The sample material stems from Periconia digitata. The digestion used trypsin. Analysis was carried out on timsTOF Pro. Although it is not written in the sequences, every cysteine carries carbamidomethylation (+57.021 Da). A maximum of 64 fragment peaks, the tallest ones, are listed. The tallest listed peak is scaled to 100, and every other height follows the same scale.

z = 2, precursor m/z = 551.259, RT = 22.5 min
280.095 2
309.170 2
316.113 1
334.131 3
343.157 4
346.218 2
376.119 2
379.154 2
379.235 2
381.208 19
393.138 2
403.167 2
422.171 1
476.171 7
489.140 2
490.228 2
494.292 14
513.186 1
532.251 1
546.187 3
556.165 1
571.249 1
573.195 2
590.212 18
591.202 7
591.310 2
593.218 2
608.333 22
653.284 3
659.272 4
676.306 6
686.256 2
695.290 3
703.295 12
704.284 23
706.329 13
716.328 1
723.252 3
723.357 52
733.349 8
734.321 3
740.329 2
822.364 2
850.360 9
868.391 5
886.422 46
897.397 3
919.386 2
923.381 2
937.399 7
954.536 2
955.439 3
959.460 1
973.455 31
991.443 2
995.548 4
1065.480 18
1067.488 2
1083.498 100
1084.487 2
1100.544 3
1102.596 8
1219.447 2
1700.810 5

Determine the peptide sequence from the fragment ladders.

A precursor at m/z 551.259 with charge 2+ means a neutral mass of 1100.503 Da.

y series from the C-terminal end, starting value H2O + H+ (19.018):
y ion 381.208: +362.190 = an unresolved gap
y ion 494.292: +113.084 = L/I
y ion 608.333: +114.041 = N
y ion 723.357: +115.024 = D
y ion 886.422: +163.065 = Y
y ion 973.455: +87.033 = S
The whole peptide (MH+) lies 128.06 above the last y ion, matching Q

That gives QSYDNL[gap 362.190]; these steps do not settle the rest. Each L may be isoleucine.

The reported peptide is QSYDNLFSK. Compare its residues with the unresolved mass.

Gap 362.190 -> FSK (362.195)
Peptide mass: 1100.514 Da (calculated).

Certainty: 99%
Interpreted peaks: y6 at 723.36; y7 at 886.42; y8 at 973.46; b6-NH3 at 704.28; y5 at 608.33; y3 at 381.21; b5-H2O at 590.21; y4 at 494.29; y6-NH3 at 706.33; b6-H2O at 703.30; b7-H2O at 850.36; b8-H2O at 937.40; b4-H2O at 476.17; b5-NH3 at 591.20; internal DNL at 343.16; y8-H2O at 955.44; internal YDN at 393.14; internal DNLF at 490.23; y5-NH3 at 591.31; b3 at 379.15